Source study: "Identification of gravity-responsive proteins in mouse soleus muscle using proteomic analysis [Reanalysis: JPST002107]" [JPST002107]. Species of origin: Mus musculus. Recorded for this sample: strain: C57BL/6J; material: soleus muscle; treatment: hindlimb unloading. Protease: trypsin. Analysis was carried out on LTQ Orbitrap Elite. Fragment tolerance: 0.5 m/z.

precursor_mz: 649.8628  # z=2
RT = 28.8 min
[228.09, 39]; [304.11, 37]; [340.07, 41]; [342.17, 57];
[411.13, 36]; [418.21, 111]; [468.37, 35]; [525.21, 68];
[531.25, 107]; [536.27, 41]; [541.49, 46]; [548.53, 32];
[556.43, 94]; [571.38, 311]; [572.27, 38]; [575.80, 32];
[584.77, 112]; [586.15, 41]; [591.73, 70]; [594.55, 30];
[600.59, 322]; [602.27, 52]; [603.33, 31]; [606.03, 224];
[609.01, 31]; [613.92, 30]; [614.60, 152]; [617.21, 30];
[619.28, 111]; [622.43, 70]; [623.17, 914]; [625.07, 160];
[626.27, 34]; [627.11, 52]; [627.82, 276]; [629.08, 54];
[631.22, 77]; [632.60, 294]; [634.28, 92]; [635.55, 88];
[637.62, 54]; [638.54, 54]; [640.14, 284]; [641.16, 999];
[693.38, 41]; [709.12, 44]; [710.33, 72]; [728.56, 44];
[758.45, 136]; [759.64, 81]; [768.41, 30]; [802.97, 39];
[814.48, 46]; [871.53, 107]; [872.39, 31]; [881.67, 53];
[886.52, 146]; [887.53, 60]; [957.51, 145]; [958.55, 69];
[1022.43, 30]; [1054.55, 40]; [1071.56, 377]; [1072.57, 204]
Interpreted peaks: y2+ +ER (304.11); y3+ +N (418.21); y4+ +L (531.25); y6+ +NL (758.45); y7+ +Q (886.52); y8+ +A (957.51); y9+ +N (1071.56); y9++ (536.27); y10++ +K (600.59); b2+ +VK (228.09); b3+ +N (342.17); b7+ (768.41); b8+ +L (881.67); y9-NH3+ (1054.55); prec-H2O++ (641.16); y6+ M+1 (759.64); y7+ M+1 (887.53); y8+ M+1 (958.55); y9+ M+1 (1072.57)
Likeliest peptide: VKNAQNLLNER - 99%
Modified residues: none; Chemical formula: C54H95N19O18; Calculated monoisotopic mass: 1297.7102 Da; Intensity explained: 40%; Bonds covered: 8 of 10; Neutral mass: 1297.711 Da; Order taken from the database: N6-L7, E10-R11